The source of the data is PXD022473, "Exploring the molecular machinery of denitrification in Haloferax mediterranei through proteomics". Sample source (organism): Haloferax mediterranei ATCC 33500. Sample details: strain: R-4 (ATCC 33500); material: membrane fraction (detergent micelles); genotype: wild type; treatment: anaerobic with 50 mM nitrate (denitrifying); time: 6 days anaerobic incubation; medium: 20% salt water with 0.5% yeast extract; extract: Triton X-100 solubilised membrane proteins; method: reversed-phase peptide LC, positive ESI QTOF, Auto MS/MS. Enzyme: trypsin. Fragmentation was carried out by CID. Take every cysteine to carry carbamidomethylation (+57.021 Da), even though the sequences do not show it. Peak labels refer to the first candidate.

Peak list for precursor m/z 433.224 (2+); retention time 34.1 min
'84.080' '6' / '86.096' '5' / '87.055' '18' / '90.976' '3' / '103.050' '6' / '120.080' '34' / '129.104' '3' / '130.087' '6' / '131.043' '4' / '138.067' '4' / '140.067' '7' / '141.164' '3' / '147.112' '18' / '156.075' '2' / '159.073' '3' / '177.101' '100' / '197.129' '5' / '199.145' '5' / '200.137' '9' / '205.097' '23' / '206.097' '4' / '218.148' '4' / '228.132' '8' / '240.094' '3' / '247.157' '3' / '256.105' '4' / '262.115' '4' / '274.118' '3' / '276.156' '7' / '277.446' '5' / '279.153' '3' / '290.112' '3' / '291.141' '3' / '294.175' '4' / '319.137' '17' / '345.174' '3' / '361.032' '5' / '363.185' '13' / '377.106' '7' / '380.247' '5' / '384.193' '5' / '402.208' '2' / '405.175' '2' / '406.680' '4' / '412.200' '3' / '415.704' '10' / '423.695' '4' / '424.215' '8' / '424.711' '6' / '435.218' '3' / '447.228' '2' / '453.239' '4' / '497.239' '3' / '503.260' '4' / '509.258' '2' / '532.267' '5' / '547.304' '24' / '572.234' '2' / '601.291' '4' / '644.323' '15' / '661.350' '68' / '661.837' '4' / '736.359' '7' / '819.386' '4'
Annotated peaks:
147.112: y1
276.156: y2
363.185: y3
547.304: y5
661.350: y6
205.097: b2
319.137: b3
503.260: b5
130.087: y1-NH3
345.174: y3-H2O
644.323: y6-NH3
177.101: a2
291.141: a3
424.215: precursor-H2O²⁺
424.711: precursor-NH3²⁺
200.137: internal NL-CO
228.132: internal NL
84.080: Imm-K-NH3
86.096: Imm-L/I
87.055: Imm-N
120.080: Imm-F
Ranked matches: {"GFNLASEK": "very high"}
Mods: none | Elemental formula: C38H60N10O13 | Calculated mass: 864.4341 Da | Share of listed intensity explained: 69% | Cleavages seen: 5 of 7